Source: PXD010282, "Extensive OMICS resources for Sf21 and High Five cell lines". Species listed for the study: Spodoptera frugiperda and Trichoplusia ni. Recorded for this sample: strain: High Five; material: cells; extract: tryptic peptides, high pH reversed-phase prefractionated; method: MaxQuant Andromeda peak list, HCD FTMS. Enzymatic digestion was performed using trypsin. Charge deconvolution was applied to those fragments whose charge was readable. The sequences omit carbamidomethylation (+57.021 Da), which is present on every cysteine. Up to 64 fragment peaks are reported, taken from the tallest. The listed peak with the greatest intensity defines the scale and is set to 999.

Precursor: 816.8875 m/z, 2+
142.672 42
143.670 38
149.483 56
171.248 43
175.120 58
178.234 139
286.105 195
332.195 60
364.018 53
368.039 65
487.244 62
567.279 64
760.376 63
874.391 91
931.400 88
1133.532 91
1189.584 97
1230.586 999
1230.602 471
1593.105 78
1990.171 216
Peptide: DSTVPPEFDFSVHR (highly likely)
Error: +1.5 ppm | Matched intensity: 48% | Precursor neutral mass: 1631.760 Da | Order taken from the database: D1-V4, P6-F8, D9-H13
Ions assigned:
175.120: y(1)
286.105: b(3)-H2O
567.279: y(9)²⁺
760.376: y(6)
1133.532: y(9)
1230.586: y(10)